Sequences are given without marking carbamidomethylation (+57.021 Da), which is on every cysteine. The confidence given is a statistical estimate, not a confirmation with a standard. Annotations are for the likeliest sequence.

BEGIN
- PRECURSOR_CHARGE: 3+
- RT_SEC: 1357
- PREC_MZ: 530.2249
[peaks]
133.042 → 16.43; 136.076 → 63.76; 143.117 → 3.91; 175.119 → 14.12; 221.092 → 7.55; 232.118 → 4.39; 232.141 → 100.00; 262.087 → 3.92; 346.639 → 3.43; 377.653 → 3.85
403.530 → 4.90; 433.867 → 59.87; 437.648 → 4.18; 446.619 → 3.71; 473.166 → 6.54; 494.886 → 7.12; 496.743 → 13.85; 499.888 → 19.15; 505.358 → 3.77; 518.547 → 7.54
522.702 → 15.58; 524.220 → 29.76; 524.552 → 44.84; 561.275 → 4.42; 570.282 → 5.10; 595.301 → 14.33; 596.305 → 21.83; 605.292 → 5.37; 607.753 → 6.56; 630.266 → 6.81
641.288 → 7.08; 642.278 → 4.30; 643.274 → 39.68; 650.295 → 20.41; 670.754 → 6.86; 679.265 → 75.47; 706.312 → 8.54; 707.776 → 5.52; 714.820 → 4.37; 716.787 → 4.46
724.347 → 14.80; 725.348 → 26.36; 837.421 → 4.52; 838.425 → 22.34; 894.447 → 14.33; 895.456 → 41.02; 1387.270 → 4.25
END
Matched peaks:
| m/z | ion |
|---|---|
| 175.119 | y_1 +R |
| 232.141 | y_2 +G |
| 838.425 | y_8 |
| 496.743 | y_10++ +PG |
| 570.282 | y_11++ +F |
| 650.295 | y_12++ +C |
| 433.867 | y_12+++ |
| 714.820 | y_13++ +E |
| 561.275 | y_11-H2O++ |
| 641.288 | y_12-H2O++ |
| 706.312 | y_13-NH3++ |
| 133.042 | a_1 |
| 262.087 | a_2 |
| 524.220 | prec-H2O+++ |
| 524.552 | prec-NH3+++ |
Best hit: CECFPGLAVGLDGR with a calcium ion in place of two protons (+37.947 Da); the site is not settled (90%)
Source protein: Fibrillin-1 (FBN1, P35555)
Location: 637-650

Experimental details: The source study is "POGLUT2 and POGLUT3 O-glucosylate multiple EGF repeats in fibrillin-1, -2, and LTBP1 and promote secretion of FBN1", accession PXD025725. The material is from Homo sapiens. Conditions of this sample: strain: HEK293T; material: recombinant protein purified from conditioned medium; genotype: wild type; protein: FBN1 N-terminal fragment. enzyme=trypsin. The instrument was Q Exactive, and the fragmentation method was HCD.